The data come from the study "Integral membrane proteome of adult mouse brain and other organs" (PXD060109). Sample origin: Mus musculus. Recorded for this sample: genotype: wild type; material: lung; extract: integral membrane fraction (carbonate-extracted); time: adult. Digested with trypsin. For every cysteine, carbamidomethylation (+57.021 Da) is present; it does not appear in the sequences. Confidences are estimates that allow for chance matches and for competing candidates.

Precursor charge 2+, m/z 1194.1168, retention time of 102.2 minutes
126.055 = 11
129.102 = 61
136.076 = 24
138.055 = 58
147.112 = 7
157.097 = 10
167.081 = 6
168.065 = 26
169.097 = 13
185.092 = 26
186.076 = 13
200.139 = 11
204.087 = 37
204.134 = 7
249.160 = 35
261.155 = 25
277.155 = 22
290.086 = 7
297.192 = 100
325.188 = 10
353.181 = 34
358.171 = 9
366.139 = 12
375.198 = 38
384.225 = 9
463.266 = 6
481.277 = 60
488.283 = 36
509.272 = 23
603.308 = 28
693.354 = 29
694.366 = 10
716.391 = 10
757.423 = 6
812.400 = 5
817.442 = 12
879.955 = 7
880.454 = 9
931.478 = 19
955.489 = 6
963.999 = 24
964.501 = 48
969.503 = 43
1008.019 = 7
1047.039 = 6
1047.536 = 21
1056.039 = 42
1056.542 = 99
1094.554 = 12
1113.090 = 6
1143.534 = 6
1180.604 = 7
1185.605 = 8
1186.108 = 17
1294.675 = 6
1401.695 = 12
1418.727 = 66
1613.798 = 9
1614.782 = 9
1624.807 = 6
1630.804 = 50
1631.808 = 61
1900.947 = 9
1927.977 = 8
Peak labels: y1 147.112 | y2 204.134 | y3 261.155 | y4 375.198 | y5 488.283 | y6 603.308 | y7 716.391 | y8 817.442 | y9 931.478 | y10 1094.554 | y13 1418.727 | y15 1630.804 | y16++ 879.955 | y18++ 963.999 | y20++ 1056.039 | b2 277.155 | b7 757.423 | b9 969.503 | b11 1180.604 | y1-H2O 129.102 | y4-NH3 358.171 | y13-NH3 1401.695 | y18-NH3++ 955.489 | y20-H2O++ 1047.039 | y20-NH3++ 1047.536 | a2 249.160 | precursor-NH3++ 1185.605 | internal PS-CO 157.097 | internal PS-H2O 167.081 | internal PA 169.097 | internal PS 185.092 | internal AK 200.139 | internal PAK 297.192 | internal PNL 325.188 | internal PSPA 353.181 | internal SPAK 384.225 | internal PSPAK 481.277 | internal PAKPD 509.272 | immonium Y 136.076 | y16++ isotope 880.454 | y18++ isotope 964.501 | y20++ isotope 1056.542 | precursor-NH3++ isotope 1186.108 | y15 isotope 1631.808
Match: YLPSPAKPDPNLYNTLDLNGGK
P(correct): 99%
Theoretical neutral mass: 2386.2169 Da
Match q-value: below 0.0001
Source protein: Band 3 anion transport protein (Slc4a1, P04919)
Observed mass: 2386.219 Da